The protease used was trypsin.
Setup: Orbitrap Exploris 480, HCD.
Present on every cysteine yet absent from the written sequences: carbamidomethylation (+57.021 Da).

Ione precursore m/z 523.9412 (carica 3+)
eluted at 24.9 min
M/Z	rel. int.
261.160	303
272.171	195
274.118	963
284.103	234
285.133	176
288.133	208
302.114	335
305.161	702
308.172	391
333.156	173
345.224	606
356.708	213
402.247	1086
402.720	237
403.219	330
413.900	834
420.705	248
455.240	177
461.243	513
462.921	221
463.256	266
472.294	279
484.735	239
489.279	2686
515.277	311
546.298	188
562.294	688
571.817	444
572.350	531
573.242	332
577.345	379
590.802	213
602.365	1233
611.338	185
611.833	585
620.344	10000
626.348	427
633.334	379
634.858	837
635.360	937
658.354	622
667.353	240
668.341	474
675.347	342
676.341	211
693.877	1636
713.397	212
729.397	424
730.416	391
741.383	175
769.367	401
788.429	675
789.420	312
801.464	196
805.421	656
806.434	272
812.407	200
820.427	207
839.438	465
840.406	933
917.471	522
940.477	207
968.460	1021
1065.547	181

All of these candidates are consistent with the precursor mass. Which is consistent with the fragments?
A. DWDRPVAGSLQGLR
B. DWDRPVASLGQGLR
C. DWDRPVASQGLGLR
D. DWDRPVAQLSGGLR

D, i.e. DWDRPVAQLSGGLR. Tally of matched b and y ions: 10 for A, 10 for B, 10 for C and 15 for D.

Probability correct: 99%
Explained peaks:
m/z 345.224: y3+
m/z 402.247: y4+
m/z 489.279: y5+
m/z 602.365: y6+
m/z 730.416: y7+
m/z 801.464: y8+
m/z 577.345: y11++
m/z 634.858: y12++
m/z 302.114: b2+
m/z 573.242: b4+
m/z 769.367: b6+
m/z 840.406: b7+
m/z 420.705: b7++
m/z 968.460: b8+
m/z 484.735: b8++
m/z 713.397: y7-NH3+
m/z 356.708: y7-H2O++
m/z 626.348: y12-NH3++
m/z 284.103: b2-H2O+
m/z 274.118: a2+
m/z 812.407: a7+
m/z 635.360: y12++ isotope